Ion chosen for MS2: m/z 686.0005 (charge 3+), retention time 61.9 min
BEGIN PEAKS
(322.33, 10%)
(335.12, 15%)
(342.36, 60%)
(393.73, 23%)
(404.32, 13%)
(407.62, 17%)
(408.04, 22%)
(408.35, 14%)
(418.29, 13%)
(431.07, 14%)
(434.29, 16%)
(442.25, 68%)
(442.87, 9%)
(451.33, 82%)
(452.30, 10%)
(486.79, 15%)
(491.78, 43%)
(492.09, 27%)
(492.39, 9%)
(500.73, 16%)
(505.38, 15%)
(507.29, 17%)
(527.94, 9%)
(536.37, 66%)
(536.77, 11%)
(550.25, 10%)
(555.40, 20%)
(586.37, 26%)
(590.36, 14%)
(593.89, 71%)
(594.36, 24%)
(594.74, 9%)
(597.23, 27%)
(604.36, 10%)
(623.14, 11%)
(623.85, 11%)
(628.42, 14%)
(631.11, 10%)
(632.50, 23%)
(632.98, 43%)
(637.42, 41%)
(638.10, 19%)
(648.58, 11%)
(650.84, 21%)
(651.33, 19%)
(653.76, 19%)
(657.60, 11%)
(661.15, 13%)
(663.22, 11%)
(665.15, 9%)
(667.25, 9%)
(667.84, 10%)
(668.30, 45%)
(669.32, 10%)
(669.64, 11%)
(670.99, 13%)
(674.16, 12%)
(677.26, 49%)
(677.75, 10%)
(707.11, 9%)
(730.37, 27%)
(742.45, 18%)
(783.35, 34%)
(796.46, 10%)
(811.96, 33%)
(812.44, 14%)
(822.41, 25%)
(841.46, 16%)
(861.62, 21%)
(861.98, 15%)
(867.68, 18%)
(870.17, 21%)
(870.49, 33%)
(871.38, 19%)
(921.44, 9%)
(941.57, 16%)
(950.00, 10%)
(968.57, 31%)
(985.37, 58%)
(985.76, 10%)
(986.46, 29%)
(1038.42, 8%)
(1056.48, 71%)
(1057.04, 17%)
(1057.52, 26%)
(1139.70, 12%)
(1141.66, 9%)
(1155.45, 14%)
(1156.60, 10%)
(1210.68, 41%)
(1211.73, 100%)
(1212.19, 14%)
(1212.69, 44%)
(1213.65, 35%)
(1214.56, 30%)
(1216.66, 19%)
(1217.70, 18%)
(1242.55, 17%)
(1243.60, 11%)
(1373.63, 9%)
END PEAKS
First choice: [TMTpro]-LHQMSVADSGEYVC[Carbamidomethyl]R (confidence 99%)
Chemical formula: C80[13C]7H139N23[15N]2O28S2
Mass error: -2.0 ppm
Intensity explained: 35%
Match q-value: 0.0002
From protein: Basement membrane-specific heparan sulfate proteoglycan core protein (HSPG2, P98160)
Location: 2683-2697
Protein's organism: Homo sapiens
Observed mass: 2054.980 Da
Stretches of unproven order: G10-E11
Ions assigned: {"335.12": "y2", "434.29": "y3", "597.23": "y4", "783.35": "y6", "870.49": "y7", "985.37": "y8", "1056.48": "y9", "1155.45": "y10", "1242.55": "y11", "1373.63": "y12", "418.29": "b1", "555.40": "b2", "342.36": "b3 2+", "451.33": "b5 2+", "536.37": "b7 2+", "593.89": "b8 2+", "637.42": "b9 2+", "730.37": "b11 2+", "811.96": "b12 2+", "861.62": "b13 2+", "941.57": "b14 2+", "796.46": "b4-H2O", "871.38": "y7 13C", "1156.60": "y10 13C", "1243.60": "y11 13C"}

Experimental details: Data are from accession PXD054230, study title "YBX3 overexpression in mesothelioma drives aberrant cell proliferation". Sample: Homo sapiens. Conditions of this sample: material: cultured cells; extract: OOPS interface (RNA-bound proteins); mixed conditions: mesothelioma patient-derived cell lines 7T, 8T, 13T and healthy primary control cells. Digestion was done with trypsin. Instrument: Orbitrap Fusion Lumos, CID. Fragment m/z values are accurate only to about 0.5.